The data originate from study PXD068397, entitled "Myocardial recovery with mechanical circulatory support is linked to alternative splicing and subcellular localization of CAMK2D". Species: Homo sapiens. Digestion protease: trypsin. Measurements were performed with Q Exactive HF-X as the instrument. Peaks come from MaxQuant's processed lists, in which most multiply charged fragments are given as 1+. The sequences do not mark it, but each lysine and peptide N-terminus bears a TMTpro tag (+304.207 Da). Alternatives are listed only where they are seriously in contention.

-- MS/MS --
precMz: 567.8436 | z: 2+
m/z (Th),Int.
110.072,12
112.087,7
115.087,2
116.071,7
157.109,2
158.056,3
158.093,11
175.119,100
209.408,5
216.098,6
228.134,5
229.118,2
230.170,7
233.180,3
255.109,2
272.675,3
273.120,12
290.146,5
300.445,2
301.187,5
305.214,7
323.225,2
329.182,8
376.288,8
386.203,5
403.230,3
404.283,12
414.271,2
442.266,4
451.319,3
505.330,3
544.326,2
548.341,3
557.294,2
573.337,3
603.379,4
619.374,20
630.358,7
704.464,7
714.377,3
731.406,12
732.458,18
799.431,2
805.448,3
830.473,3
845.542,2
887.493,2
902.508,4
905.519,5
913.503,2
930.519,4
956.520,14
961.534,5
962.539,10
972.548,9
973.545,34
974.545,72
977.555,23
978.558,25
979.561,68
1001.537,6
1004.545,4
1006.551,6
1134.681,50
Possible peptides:
* VTGGLLDR [99%]
Modified residues: only the fixed ones
Formula: C43[13C]7H88N12[15N]2O15
Calculated mass: 1133.6729 Da
Precursor error: -0.2 ppm
From protein: Ankyrin-3 (ANK3, Q12955)
Organism: Homo sapiens
Observed mass: 1133.673 Da
Residues the ladder does not order: none
Fragment annotation:
* 175.119 = y(1)
* 1134.681 = precursor
* 619.374 = b(4)
* 732.458 = b(5)
* 273.120 = y(2)-NH3
* 404.283 = b(1)
* 731.406 = y(7)
* 158.093 = y(1)-NH3
* 329.182 = internal TGGL
* 376.288 = a(1)
* 112.087 = Imm-R-NH3
* 305.214 = intact tag
* 630.358 = y(6)
* 704.464 = a(5)
* 216.098 = internal TGG
* 386.203 = y(3)-NH3
* 290.146 = y(2)
* 228.134 = internal GGL
* 714.377 = y(7)-NH3
* 403.230 = y(3)
* 573.337 = y(5)
* 505.330 = b(2)
* 157.109 = y(1)-H2O
* 845.542 = b(6)